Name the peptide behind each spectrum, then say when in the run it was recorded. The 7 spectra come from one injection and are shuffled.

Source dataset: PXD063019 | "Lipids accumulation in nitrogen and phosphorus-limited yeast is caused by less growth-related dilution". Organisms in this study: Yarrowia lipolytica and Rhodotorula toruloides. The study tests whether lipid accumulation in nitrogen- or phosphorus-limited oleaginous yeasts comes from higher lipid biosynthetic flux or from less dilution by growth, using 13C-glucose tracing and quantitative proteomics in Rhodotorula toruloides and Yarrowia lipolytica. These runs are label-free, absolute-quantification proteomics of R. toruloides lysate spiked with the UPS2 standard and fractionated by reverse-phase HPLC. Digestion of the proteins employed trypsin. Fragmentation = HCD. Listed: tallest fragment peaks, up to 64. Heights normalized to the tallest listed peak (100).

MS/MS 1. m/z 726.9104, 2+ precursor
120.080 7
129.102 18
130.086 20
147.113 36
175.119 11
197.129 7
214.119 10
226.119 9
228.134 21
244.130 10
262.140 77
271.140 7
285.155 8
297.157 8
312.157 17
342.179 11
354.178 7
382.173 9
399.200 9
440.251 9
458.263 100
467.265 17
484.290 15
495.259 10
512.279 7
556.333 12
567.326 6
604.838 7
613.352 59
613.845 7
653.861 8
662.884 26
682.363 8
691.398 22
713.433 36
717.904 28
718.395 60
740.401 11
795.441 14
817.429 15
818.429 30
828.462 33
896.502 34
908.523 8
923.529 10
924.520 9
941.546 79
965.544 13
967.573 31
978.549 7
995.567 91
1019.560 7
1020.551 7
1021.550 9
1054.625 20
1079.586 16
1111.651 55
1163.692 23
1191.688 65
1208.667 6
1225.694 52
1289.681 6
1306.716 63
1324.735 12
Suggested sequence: AGVNGLLDRVPVDK, 0.99
What each peak is:
y1-H2O 129.102
y1-NH3 130.086
y1 147.113
int(VP) 197.129
int(VN) 214.119
b3 228.134
y2-H2O 244.130
y2 262.140
int(GVN) 271.140
int(NGL) 285.155
int(PVD) 312.157
b4 342.179
b5-NH3 382.173
b5 399.200
y4-H2O 440.251
y4 458.263
a6 484.290
b6-NH3 495.259
b6 512.279
y10 2+ 556.333
y11-NH3 2+ 604.838
y11 2+ 613.352
b13 2+ 653.861
y12 2+ 662.884
y13 2+ 691.398
y6 713.433
p-H2O 2+ 717.904
p-NH3 2+ 718.395
b8 740.401
y7 828.462
b9 896.502
y8-H2O 923.529
y8-NH3 924.520
y8 941.546
a10 967.573
b10-NH3 978.549
b10 995.567
y9 1054.625
y10 1111.651
a12 1163.692
b12 1191.688
y11-NH3 1208.667
y11 1225.694
b13-NH3 1289.681
b13 1306.716
Retention time: 55.5 min

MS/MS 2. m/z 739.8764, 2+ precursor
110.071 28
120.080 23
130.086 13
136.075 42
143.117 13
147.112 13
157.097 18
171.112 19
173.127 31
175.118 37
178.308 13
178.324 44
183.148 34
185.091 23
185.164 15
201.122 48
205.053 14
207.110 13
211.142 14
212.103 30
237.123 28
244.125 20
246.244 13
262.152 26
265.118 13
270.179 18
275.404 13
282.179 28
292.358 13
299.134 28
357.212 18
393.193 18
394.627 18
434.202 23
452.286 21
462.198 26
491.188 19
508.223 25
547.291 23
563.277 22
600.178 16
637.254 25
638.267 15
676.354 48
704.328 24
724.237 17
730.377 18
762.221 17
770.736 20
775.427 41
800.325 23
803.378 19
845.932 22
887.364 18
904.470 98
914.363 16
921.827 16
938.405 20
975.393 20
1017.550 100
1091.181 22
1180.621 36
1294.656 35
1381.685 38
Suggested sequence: PSNYLEVIETASR, 0.99
What each peak is:
immonium Y 136.075
a2 157.097
y1 175.118
b2 185.091
y2 262.152
b3 299.134
a4 434.202
b4 462.198
y5 563.277
y6 676.354
b6 704.328
y7 775.427
b7 803.378
y8 904.470
y9 1017.550
y10 1180.621
y11 1294.656
y12 1381.685
Retention time: 67.8 min

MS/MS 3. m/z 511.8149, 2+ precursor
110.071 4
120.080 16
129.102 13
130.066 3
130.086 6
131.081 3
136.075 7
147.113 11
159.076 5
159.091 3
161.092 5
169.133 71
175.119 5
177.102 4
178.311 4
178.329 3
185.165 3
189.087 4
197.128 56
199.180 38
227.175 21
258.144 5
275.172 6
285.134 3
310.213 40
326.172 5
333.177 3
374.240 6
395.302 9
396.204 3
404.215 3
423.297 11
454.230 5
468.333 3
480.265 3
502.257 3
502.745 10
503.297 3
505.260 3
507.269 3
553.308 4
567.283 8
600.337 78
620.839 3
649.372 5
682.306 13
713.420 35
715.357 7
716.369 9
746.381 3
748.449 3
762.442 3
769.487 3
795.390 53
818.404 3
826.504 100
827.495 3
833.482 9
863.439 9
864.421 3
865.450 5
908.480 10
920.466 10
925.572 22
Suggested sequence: PVLLPEVQK, 0.99
What each peak is:
y1-H2O 129.102
y1-NH3 130.086
y1 147.113
a2 169.133
b2 197.128
int(LL-CO) 199.180
int(LL) 227.175
y2-NH3 258.144
y2 275.172
b3 310.213
int(PEV) 326.172
y3 374.240
a4 395.302
b4 423.297
int(PEVQ) 454.230
y5 600.337
y6 713.420
y7 826.504
y8 925.572
Retention time: 54.2 min

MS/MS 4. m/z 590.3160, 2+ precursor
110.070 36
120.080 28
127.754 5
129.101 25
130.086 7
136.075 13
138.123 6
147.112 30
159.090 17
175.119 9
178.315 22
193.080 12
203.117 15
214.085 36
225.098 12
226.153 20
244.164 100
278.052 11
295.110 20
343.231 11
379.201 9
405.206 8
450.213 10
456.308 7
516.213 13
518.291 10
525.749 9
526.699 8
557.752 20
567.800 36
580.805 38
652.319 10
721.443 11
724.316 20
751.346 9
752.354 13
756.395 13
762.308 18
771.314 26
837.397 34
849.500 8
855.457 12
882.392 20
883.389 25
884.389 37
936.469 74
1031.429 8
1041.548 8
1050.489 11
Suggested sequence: SGWQHQLVPK, 0.99
What each peak is:
immonium H 110.070
y1-H2O 129.101
y1-NH3 130.086
y1 147.112
immonium W 159.090
y2-H2O 226.153
y2 244.164
y3 343.231
y8 2+ 518.291
y6 721.443
b6 724.316
b7 837.397
y7 849.500
b8 936.469
Retention time: 34.9 min

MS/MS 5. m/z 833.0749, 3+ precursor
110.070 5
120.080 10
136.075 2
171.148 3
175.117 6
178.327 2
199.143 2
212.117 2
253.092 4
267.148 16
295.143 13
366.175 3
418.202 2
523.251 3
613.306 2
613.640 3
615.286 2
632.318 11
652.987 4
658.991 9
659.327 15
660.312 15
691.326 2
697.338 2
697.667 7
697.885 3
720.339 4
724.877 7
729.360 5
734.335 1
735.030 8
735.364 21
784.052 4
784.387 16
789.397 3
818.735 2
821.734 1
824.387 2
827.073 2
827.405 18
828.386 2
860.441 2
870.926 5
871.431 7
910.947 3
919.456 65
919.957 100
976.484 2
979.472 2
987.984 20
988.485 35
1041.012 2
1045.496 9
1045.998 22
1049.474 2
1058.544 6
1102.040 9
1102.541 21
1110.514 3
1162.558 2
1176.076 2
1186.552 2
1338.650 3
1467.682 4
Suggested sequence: FFLDHPYEAYRPTTLVENER, 0.99
What each peak is:
immonium H 110.070
immonium F 120.080
immonium Y 136.075
y1 175.117
a2 267.148
b2 295.143
int(LDH) 366.175
y3 418.202
b4 523.251
a5 632.318
b5 660.312
y17 3+ 697.338
b11 2+ 720.339
y12 2+ 724.877
y18 3+ 735.030
y18 3+ isotope 735.364
y19 3+ 784.052
y13 2+ 789.397
p-H2O 3+ 827.073
p-NH3 3+ 827.405
y7 860.441
y14 2+ 870.926
y14 2+ isotope 871.431
y15-NH3 2+ 910.947
y15 2+ 919.456
y15 2+ isotope 919.957
y16-NH3 2+ 979.472
y16 2+ 987.984
y16 2+ isotope 988.485
y17 2+ 1045.496
y17 2+ isotope 1045.998
b8 1049.474
y9 1058.544
y18 2+ 1102.040
y18 2+ isotope 1102.541
Retention time: 72.5 min

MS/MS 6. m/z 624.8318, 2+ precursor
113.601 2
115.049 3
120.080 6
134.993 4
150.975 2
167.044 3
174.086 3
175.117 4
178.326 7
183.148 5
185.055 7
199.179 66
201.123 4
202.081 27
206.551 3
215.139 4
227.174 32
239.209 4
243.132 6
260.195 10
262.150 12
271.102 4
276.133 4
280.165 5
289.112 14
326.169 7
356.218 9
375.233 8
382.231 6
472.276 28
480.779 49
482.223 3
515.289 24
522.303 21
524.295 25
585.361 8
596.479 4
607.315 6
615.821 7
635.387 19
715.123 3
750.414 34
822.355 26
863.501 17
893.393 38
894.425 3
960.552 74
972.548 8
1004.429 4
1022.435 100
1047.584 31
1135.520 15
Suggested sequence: SNSPLDLFISR, 0.99
What each peak is:
immonium F 120.080
a2 174.086
y1 175.117
b2-NH3 185.055
int(IS) 201.123
b2 202.081
y2 262.150
b3-H2O 271.102
b3 289.112
int(PLD) 326.169
y3 375.233
y8 2+ 480.779
b5-NH3 482.223
y9-H2O 2+ 515.289
y4 522.303
y9 2+ 524.295
p-H2O 2+ 615.821
y5 635.387
y6 750.414
y7 863.501
y8 960.552
y9 1047.584
Retention time: 80.3 min

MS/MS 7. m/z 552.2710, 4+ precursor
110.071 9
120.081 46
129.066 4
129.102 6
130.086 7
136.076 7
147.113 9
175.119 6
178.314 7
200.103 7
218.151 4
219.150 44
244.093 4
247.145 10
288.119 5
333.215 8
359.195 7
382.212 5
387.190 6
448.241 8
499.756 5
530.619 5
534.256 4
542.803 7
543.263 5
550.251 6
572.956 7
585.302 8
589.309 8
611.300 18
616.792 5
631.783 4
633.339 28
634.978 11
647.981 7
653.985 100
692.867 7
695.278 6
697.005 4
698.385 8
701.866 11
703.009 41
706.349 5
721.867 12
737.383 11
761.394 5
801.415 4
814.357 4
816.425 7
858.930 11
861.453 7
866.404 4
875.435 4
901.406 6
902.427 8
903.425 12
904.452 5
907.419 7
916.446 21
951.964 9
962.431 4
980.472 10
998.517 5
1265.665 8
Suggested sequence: VFGADDQAHPAVHYLHN[Deamidated]SVK, 0.98
What each peak is:
immonium H 110.071
immonium F 120.081
int(GA) 129.066
y1-H2O 129.102
y1-NH3 130.086
immonium Y 136.076
y1 147.113
int(QA) 200.103
a2 219.150
int(DQ) 244.093
b2 247.145
y3 333.215
y4 448.241
y8 2+ 499.756
y15 3+ 572.956
y5 585.302
y16 3+ 611.300
y11 2+ 633.339
y17 3+ 634.978
y18 3+ 653.985
y12-H2O 2+ 692.867
y6 698.385
y12 2+ 701.866
y19 3+ 703.009
y13 2+ 737.383
y14 2+ 801.415
y15 2+ 858.930
y7 861.453
y16 2+ 916.446
y17 2+ 951.964
y18 2+ 980.472
y8 998.517
y11 1265.665
Retention time: 41.2 min